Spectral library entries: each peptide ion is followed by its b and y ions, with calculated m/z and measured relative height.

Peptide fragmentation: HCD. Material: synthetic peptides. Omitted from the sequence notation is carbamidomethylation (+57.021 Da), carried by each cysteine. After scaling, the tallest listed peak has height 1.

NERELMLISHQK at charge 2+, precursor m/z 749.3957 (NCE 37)
147.113 [0.26] y(1)
275.171 [0.27] y(2)
400.194 [0.16] b(3)
412.230 [0.31] y(3)
499.262 [0.20] y(4)
612.346 [0.17] y(5)
676.343 [0.25] b(11)(2+)
773.361 [0.46] b(6)
886.445 [1.00] b(7)
999.529 [0.67] b(8)
1086.561 [0.92] b(9)
1223.620 [0.23] b(10)

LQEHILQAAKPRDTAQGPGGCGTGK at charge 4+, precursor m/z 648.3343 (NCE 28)
147.113 [0.04] y(1)
204.134 [0.06] y(2)
242.150 [0.33] b(2)
305.182 [0.02] y(3)
362.203 [0.03] y(4)
367.169 [0.54] y(8)(2+)
371.193 [0.08] b(3)
395.679 [0.29] y(9)(2+)
431.743 [0.07] b(7)(2+)
459.709 [0.05] y(10)(2+)
467.261 [0.07] b(8)(2+)
500.948 [0.03] b(13)(3+)
502.780 [0.03] b(9)(2+)
508.251 [0.05] b(4)
522.234 [0.02] y(5)
529.595 [0.02] y(16)(3+)
553.274 [0.05] y(17)(3+)
558.309 [0.03] b(15)(3+)
579.255 [0.07] y(6)
600.995 [0.31] b(16)(3+)
619.639 [0.03] y(19)(3+)
620.003 [0.21] b(17)(3+)
621.336 [0.11] b(5)
636.277 [0.22] y(7)
652.353 [0.02] b(18)(3+)
657.334 [0.09] y(20)(3+)
671.361 [0.05] b(19)(3+)
695.029 [0.09] y(21)(3+)
729.841 [0.45] y(15)(2+)
733.330 [0.29] y(8)
740.715 [0.30] y(22)(3+)
743.711 [0.03] b(21)(3+)
783.729 [1.00] y(23)(3+)
790.351 [0.32] y(9)
793.889 [0.11] y(16)(2+)
801.442 [0.02] b(14)(2+)
815.408 [0.03] b(24)(3+)
826.415 [0.14] y(24)(3+)
829.407 [0.13] y(17)(2+)
836.960 [0.10] b(15)(2+)
862.478 [0.03] b(7)
864.926 [0.12] y(18)(2+)
900.989 [0.21] b(16)(2+)
928.955 [0.04] y(19)(2+)
929.500 [0.28] b(17)(2+)
933.515 [0.04] b(8)
985.497 [0.06] y(20)(2+)
1004.552 [0.09] b(9)
1042.039 [0.04] y(21)(2+)

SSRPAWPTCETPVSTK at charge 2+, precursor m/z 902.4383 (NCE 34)
147.113 [0.38] y(1)
248.160 [0.37] y(2)
331.172 [0.37] b(3)
335.193 [0.99] y(3)
499.262 [0.25] b(5)
531.314 [0.83] y(5)
637.285 [0.28] b(11)(2+)
685.342 [1.00] b(6)
883.442 [0.24] b(8)
1119.535 [0.30] y(10)
1172.515 [0.61] b(10)
1273.563 [0.79] b(11)
1305.614 [0.33] y(11)
1469.684 [0.34] b(13)

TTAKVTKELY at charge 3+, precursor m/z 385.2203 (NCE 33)
182.081 [1.00] y(1)
203.103 [0.12] b(2)
251.155 [0.04] b(5)(2+)
295.165 [0.17] y(2)
440.761 [0.21] y(7)(2+)
476.279 [0.13] y(8)(2+)
501.303 [0.13] b(5)
552.303 [0.18] y(4)
653.350 [0.35] y(5)
752.419 [0.28] y(6)
880.514 [0.14] y(7)

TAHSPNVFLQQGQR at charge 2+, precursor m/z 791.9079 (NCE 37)
173.092 [0.02] b(2)
175.119 [0.09] y(1)
303.178 [0.02] y(2)
310.151 [0.55] b(3)
360.199 [0.06] y(3)
397.183 [0.20] b(4)
488.258 [0.06] y(4)
593.820 [0.01] y(10)(2+)
608.279 [0.01] b(6)
616.316 [0.08] y(5)
705.865 [0.02] y(12)(2+)
707.347 [0.01] b(7)
729.400 [0.11] y(6)
854.416 [0.01] b(8)
876.469 [0.23] y(7)
975.537 [0.08] y(8)
1089.580 [0.09] y(9)
1186.633 [1.00] y(10)
1273.665 [0.41] y(11)
1410.724 [0.02] y(12)

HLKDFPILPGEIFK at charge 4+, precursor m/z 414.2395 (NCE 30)
127.087 [0.03] b(3)(3+)
147.113 [0.36] y(1)
251.150 [0.21] b(2)
294.181 [0.68] y(2)
297.168 [0.03] y(5)(2+)
321.174 [0.11] b(5)(2+)
345.695 [0.85] y(6)(2+)
369.700 [0.72] b(6)(2+)
407.265 [0.32] y(3)
426.242 [1.00] b(7)(2+)
482.784 [0.26] b(8)(2+)
494.272 [0.05] b(4)
536.308 [0.13] y(4)
593.329 [0.73] y(5)
641.341 [0.35] b(5)
690.382 [0.80] y(6)
754.419 [0.26] b(13)(2+)
851.477 [0.11] b(7)
964.561 [0.04] b(8)

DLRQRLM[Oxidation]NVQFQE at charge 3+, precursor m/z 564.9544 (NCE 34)
148.060 [0.99] y(1)
229.118 [0.08] b(2)
385.219 [0.01] b(3)
423.187 [0.02] y(3)
465.253 [0.03] b(7)(2+)
522.274 [0.28] b(8)(2+)
571.809 [0.40] b(9)(2+)
635.838 [1.00] b(10)(2+)
709.372 [0.30] b(11)(2+)
732.872 [0.02] y(11)(2+)
773.401 [0.19] b(12)(2+)

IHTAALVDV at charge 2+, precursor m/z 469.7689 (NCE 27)
118.086 [0.57] y(1)
233.113 [1.00] y(2)
251.150 [0.09] b(2)
352.198 [0.07] b(3)
494.272 [0.40] b(5)
607.356 [0.90] b(6)
706.425 [0.40] b(7)
821.452 [0.38] b(8)

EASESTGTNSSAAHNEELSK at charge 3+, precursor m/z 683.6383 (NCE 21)
201.087 [0.09] b(2)
234.145 [0.01] y(2)
288.119 [0.03] b(3)
347.229 [0.01] y(3)
417.162 [0.05] b(4)
428.712 [0.01] y(7)(2+)
499.749 [0.01] y(9)(2+)
504.194 [0.02] b(5)
543.265 [0.02] y(10)(2+)
586.781 [0.03] y(11)(2+)
643.802 [0.10] y(12)(2+)
662.263 [0.01] b(7)
694.326 [0.12] y(13)(2+)
719.357 [0.01] y(6)
722.837 [0.67] y(14)(2+)
773.361 [0.61] y(15)(2+)
816.877 [1.00] y(16)(2+)
856.416 [0.01] y(7)
881.398 [0.17] y(17)(2+)
924.914 [0.47] y(18)(2+)
927.453 [0.01] y(8)
960.432 [0.02] y(19)(2+)
1085.522 [0.01] y(10)

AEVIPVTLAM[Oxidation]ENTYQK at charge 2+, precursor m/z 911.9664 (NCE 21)
147.113 [0.02] y(1)
201.087 [0.05] b(2)
275.171 [0.03] y(2)
300.155 [0.55] b(3)
413.239 [0.47] b(4)
438.235 [0.03] y(3)
510.292 [0.02] b(5)
539.282 [0.02] y(4)
609.361 [0.07] b(6)
653.325 [0.02] y(5)
705.850 [1.00] y(12)(2+)
710.408 [0.05] b(7)
762.392 [0.17] y(13)(2+)
782.368 [0.02] y(6)
811.927 [0.04] y(14)(2+)
823.492 [0.07] b(8)
894.529 [0.04] b(9)
929.403 [0.06] y(7)
1000.440 [0.14] y(8)
1041.565 [0.01] b(10)
1113.525 [0.06] y(9)
1170.608 [0.01] b(11)
1214.572 [0.09] y(10)
1284.650 [0.01] b(12)
1313.641 [0.02] y(11)
1385.698 [0.01] b(13)
1410.693 [0.70] y(12)
1523.777 [0.02] y(13)
1548.761 [0.01] b(14)

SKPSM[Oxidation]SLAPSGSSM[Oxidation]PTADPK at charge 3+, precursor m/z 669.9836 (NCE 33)
147.113 [0.09] y(1)
157.097 [0.07] b(3)(2+)
244.166 [1.00] y(2)
317.647 [0.27] b(6)(2+)
359.193 [0.04] y(3)
374.189 [0.13] b(7)(2+)
409.707 [0.06] b(8)(2+)
430.230 [0.03] y(4)
595.772 [0.19] y(12)(2+)
628.330 [0.45] y(6)
634.286 [0.42] b(6)
747.371 [0.32] b(7)
775.365 [0.04] y(7)
818.408 [0.30] b(8)
862.398 [0.05] y(8)
1006.451 [0.07] y(10)
1093.483 [0.09] y(11)
1146.546 [0.04] b(12)
1190.536 [0.31] y(12)

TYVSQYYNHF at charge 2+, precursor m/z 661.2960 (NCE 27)
166.086 [0.04] y(1)
265.118 [1.00] b(2)
303.145 [0.15] y(2)
364.187 [0.15] b(3)
417.188 [0.12] y(3)
436.190 [0.02] y(6)(2+)
451.219 [0.03] b(4)
479.706 [0.02] y(7)(2+)
529.241 [0.03] y(8)(2+)
578.757 [0.02] b(9)(2+)
579.277 [0.02] b(5)
580.251 [0.17] y(4)
610.772 [0.02] y(9)(2+)
743.315 [0.28] y(5)
871.373 [0.11] y(6)
958.405 [0.95] y(7)
1057.474 [0.74] y(8)
1156.506 [0.01] b(9)
1220.537 [0.02] y(9)

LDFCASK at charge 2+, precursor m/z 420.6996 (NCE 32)
147.113 [0.44] y(1)
229.118 [0.29] b(2)
234.145 [0.28] y(2)
305.182 [0.35] y(3)
306.644 [0.02] y(5)(2+)
465.213 [0.44] y(4)
612.281 [1.00] y(5)
727.308 [0.74] y(6)